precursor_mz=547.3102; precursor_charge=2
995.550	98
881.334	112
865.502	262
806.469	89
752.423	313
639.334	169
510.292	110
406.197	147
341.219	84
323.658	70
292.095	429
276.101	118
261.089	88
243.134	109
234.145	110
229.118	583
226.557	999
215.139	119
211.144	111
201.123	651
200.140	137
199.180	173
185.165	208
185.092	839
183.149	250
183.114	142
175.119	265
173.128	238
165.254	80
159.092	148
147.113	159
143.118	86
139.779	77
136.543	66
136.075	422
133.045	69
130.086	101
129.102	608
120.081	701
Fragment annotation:
* 147.113 = y1
* 234.145 = y2
* 510.292 = y4
* 639.334 = y5
* 752.423 = y6
* 865.502 = y7
* 229.118 = b2
* 129.102 = y1-H2O
* 130.086 = y1-NH3
* 201.123 = a2
* 406.197 = internal LEY
* 136.075 = imm. Y
First choice: VEILEYLSK
Certainty: confident
Modifications: none; Formula: C51H84N10O16; Error: -0.8 ppm; Explained intensity: 38%; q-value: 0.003

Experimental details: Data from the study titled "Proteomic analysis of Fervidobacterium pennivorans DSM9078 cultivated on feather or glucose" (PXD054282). Species sampled: Fervidobacterium pennivorans DSM 9078. The sample: strain: DSM 9078; genome: CP003260. Protein digestion was performed with trypsin. The spectra were recorded on Orbitrap Exploris 480.